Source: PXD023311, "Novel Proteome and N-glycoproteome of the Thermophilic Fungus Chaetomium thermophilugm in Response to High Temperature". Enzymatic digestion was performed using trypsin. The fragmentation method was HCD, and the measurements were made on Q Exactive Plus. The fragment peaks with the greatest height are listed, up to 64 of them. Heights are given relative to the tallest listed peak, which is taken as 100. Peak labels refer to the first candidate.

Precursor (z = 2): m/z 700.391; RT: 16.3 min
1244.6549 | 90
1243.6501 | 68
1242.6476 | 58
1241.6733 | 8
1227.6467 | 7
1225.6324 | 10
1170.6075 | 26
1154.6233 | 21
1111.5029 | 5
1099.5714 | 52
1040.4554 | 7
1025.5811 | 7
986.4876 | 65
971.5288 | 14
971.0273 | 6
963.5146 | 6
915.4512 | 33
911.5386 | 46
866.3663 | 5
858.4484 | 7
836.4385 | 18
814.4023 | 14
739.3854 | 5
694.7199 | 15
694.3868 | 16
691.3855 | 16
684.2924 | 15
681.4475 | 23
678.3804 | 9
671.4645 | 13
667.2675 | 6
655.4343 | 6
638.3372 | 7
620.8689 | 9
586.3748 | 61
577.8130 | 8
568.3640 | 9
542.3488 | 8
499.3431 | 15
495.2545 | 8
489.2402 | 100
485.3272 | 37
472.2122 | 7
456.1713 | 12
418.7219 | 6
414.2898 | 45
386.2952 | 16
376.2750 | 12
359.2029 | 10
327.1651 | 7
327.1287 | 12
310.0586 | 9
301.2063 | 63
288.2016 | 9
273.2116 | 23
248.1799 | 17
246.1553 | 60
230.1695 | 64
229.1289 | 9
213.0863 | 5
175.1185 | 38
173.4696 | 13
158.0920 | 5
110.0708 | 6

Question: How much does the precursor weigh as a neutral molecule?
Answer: By the relation M = (m/z − 1.00728) × 2, M is 1398.767 Da.

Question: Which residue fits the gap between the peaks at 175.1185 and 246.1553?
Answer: Delta = 71.0368; match: alanine (A) (residue mass 71.0371).

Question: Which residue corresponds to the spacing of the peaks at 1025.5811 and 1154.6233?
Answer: The gap equals 129.0422 and corresponds to glutamate (E), which has a residue mass of 129.0426.

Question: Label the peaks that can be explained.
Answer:
175.1185 → y_1 +R
246.1553 → y_2 +A
489.2402 → y_4 +NE
814.4023 → y_7 +LPD
915.4512 → y_8 +T
986.4876 → y_9 +A
1099.5714 → y_10 +I
301.2063 → b_1 +[+229.1629]-A
414.2898 → b_2 +I
485.3272 → b_3 +A
586.3748 → b_4 +T
911.5386 → b_7 +LPD
1025.5811 → b_8 +N
1154.6233 → b_9 +E
158.0920 → y_1-NH3
229.1289 → y_2-NH3
472.2122 → y_4-NH3
684.2924 → y_6-NH3
568.3640 → b_4-H2O
681.4475 → b_5-H2O
273.2116 → a_1
386.2952 → a_2
691.3855 → parent-H2O(2+)
213.0863 → internal PD
327.1287 → internal PDN
456.1713 → internal PDNE
230.1695 → tag ion

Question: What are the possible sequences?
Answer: [+229.1629]-AIATLPDNEAR, near certain, 99%

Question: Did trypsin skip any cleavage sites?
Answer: Missed cleavages: none.

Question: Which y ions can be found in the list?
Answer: y1, y2, y4, y7, y8, y9 and y10.